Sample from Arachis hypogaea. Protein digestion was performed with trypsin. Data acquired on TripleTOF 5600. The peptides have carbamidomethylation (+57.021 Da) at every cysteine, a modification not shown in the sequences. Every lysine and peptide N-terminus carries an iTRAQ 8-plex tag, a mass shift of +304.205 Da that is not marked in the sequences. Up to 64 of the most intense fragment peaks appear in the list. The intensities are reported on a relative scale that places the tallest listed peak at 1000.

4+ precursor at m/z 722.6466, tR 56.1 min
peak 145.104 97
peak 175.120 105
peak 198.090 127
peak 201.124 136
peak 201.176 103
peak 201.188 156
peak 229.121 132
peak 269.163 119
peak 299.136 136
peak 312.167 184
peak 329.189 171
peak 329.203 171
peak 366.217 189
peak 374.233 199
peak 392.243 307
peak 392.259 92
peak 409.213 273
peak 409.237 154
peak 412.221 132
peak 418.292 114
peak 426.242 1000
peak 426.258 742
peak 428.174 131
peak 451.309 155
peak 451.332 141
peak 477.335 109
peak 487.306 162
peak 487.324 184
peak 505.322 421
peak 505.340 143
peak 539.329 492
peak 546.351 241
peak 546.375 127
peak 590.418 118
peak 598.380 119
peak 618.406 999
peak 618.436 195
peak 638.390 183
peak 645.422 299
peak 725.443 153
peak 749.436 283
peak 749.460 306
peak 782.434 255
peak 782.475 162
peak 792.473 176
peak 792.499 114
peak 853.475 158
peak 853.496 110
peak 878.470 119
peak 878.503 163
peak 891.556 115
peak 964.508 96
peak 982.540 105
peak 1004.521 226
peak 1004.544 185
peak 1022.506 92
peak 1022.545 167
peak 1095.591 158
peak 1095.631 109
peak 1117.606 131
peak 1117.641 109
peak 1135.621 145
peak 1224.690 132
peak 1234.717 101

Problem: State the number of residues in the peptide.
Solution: Its length is 25 residues.

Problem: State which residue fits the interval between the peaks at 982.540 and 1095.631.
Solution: With a residue mass of 113.084, leucine or isoleucine (L/I) matches the gap of 113.091.

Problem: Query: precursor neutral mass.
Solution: Take the m/z, subtract 1.00728, multiply what remains by 4, and you get 2886.557 Da.

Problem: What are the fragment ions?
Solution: 175.12 (y1 +R), 329.19 (y3 +PG), 426.24 (y4 +P), 539.33 (y5 +L), 638.39 (y6 +V), 725.44 (y7 +S), 853.50 (y9 +AG), 982.54 (y10 +E), 1095.63 (y11 +L), 392.24 (b1 +S), 505.32 (b2 +I), 618.41 (b3 +L), 749.46 (b4 +M), 878.50 (b5 +E), 1022.55 (b7 +GS), 1135.62 (b8 +L), 1234.72 (b9 +V), 312.17 (y3-NH3), 409.21 (y4-NH3), 964.51 (y10-H2O), 487.32 (b2-H2O), 1004.54 (b7-H2O), 1117.61 (b8-H2O), 477.34 (a2), 590.42 (a3), 201.12 (internal-SL)

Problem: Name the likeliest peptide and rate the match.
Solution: SILMEGSLVETQSILEAGSVLPPGR
Certainty: 0.99

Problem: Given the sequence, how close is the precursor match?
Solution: Expected m/z 722.6493; deviation -3.7 ppm.

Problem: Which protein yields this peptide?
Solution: Uncharacterized protein (Ahy_B03g064011, A0A444ZYG1), residues 165 to 189.